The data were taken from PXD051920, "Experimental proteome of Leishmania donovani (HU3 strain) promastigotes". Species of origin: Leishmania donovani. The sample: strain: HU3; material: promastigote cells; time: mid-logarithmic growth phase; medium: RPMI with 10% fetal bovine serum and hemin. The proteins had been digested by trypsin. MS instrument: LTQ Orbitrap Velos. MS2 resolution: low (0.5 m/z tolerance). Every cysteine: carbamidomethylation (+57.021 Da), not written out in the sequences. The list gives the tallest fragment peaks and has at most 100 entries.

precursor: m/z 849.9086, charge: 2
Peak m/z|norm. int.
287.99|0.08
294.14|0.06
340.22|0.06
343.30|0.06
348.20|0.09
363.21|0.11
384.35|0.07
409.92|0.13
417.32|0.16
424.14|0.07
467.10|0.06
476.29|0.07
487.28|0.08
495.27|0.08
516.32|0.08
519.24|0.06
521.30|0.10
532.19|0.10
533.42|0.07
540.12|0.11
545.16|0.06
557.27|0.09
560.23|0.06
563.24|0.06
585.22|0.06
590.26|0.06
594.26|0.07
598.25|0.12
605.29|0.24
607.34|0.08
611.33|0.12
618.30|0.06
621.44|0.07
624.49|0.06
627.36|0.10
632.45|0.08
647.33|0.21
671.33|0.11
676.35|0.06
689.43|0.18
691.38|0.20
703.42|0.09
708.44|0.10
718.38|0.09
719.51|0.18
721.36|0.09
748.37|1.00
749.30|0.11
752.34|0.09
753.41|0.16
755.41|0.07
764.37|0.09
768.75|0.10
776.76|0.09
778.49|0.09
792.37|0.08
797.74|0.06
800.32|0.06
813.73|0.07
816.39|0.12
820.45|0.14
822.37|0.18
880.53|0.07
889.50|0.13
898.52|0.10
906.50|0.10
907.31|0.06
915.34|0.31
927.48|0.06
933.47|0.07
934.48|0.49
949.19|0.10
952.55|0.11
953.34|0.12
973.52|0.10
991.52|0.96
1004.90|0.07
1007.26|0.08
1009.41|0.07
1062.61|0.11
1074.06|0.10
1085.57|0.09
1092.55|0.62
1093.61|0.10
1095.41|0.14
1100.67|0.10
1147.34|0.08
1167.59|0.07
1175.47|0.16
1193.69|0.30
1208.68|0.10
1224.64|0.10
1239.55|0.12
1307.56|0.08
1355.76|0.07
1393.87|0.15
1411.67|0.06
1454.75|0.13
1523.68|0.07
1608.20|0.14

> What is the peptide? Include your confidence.
LMFNTTGSVTDDEIR
ID confidence: 99%

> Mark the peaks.
417.32 -> y_3, 487.28 -> y_9-H2O 2+, 532.19 -> y_4, 590.26 -> b_5-NH3, 607.34 -> b_5, 647.33 -> y_5, 691.38 -> b_6-NH3, 708.44 -> b_6, 748.37 -> y_6, 749.30 -> y_6 iso1, 933.47 -> b_9-H2O, 934.48 -> y_8, 973.52 -> y_9-H2O, 991.52 -> y_9, 1092.55 -> y_10, 1093.61 -> y_10 iso1, 1167.59 -> b_11, 1193.69 -> y_11, 1307.56 -> y_12, 1411.67 -> b_13, 1454.75 -> y_13

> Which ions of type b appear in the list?
b5, b6, b11 and b13.

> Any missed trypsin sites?
No, none.